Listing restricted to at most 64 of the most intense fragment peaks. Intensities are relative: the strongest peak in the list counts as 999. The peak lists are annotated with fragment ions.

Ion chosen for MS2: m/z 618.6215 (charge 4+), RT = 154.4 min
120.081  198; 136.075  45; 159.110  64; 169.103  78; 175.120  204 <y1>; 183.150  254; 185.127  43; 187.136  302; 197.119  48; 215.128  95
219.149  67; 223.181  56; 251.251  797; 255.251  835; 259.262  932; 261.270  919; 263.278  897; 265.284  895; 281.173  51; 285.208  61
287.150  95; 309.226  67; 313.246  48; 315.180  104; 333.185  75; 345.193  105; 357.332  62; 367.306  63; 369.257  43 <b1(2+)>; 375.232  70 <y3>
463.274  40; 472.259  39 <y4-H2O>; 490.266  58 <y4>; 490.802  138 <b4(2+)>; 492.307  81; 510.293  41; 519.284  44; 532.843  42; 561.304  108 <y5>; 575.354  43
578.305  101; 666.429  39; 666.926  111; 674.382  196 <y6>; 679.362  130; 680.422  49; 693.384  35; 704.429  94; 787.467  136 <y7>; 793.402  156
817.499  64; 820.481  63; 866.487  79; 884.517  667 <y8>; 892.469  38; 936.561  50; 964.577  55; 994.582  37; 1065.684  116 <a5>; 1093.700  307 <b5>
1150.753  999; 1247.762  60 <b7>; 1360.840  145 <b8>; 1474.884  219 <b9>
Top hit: (+304.21)-K(+304.21)EGGLGPLNIPLLADVTR
Confidence: 99%
Chemical formula: C99[13C]14H193N25[15N]4O31
Mass error: -8.1 ppm
Further peaks fit a co-eluting peptide: (+304.21)-GTDTNVFITILTTR/3 at m/z 619.35, with 679.362: b4, 704.429: y6, 793.402: b5, 892.469: b6, 964.577: y8

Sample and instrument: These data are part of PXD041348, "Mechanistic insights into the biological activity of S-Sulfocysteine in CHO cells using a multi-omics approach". Source species: Cricetulus griseus. Conditions of this sample: run type: fraction series; strain: CHO-K1 GS; material: cells; extract: tryptic peptides, high pH reversed-phase fraction; fraction: fraction 4. The proteins were cleaved with trypsin. The measurements were made on timsTOF Pro.